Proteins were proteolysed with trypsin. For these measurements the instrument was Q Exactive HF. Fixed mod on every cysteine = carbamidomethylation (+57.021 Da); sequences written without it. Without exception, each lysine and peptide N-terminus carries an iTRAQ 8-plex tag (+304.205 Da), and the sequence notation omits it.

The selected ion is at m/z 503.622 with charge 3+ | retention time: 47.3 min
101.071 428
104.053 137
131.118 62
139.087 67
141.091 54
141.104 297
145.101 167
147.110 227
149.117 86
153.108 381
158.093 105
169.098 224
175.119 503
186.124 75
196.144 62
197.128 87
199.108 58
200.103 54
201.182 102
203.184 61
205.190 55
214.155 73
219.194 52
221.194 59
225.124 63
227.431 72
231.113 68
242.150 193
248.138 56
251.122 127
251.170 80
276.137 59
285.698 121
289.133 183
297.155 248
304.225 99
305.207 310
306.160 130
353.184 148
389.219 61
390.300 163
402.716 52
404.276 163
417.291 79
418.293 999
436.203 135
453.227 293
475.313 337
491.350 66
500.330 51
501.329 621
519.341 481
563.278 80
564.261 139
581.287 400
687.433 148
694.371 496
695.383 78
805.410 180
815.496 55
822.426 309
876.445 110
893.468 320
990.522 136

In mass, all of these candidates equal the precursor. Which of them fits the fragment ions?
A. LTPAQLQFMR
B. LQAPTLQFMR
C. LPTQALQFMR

A, sequence LTPAQLQFMR.

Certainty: 0.99
Peak assignments:
175.12 y1 +R
306.16 y2 +M
453.23 y3 +F
581.29 y4 +Q
694.37 y5 +L
822.43 y6 +Q
893.47 y7 +A
990.52 y8 +P
418.29 b1 +L
519.34 b2 +T
687.43 b4 +PA
815.50 b5 +Q
158.09 y1-NH3
289.13 y2-NH3
436.20 y3-NH3
563.28 y4-H2O
564.26 y4-NH3
805.41 y6-NH3
876.45 y7-NH3
501.33 b2-H2O
390.30 a1
491.35 a2
141.10 int PA-CO
169.10 int PA
199.11 int TP
200.10 int AQ
214.16 int QL-CO
242.15 int QL
248.14 int QF-CO
276.14 int QF
297.16 int PAQ
389.22 int LQF
101.07 imm Q
104.05 imm M